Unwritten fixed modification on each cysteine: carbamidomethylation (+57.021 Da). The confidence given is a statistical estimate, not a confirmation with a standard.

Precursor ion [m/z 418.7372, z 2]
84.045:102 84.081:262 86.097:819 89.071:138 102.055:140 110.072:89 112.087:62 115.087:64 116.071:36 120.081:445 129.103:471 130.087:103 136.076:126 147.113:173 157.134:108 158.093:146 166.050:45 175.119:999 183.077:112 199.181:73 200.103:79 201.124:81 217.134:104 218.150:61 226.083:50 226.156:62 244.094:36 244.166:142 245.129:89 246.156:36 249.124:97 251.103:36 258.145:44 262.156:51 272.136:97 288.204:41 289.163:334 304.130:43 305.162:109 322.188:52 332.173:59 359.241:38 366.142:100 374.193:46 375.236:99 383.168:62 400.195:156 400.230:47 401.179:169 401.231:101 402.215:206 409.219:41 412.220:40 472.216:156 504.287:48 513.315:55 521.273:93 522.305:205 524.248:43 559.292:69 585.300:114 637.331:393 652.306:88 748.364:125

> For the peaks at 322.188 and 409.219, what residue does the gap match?
They sit 87.031 apart, and that matches serine (S) (residue mass 87.032).

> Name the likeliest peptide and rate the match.
KALN[Deamidated]SFR, 99%

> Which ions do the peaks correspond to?
175.12 y1 | 86.10 imm. L/I | 120.08 imm. F | 637.33 y5 | 84.08 imm. K-NH3 | 158.09 y1-NH3 | 305.16 y2-NH3 | 112.09 imm. R-NH3 | 322.19 y2 | 258.15 b5²⁺ | 524.25 y4 | 409.22 y3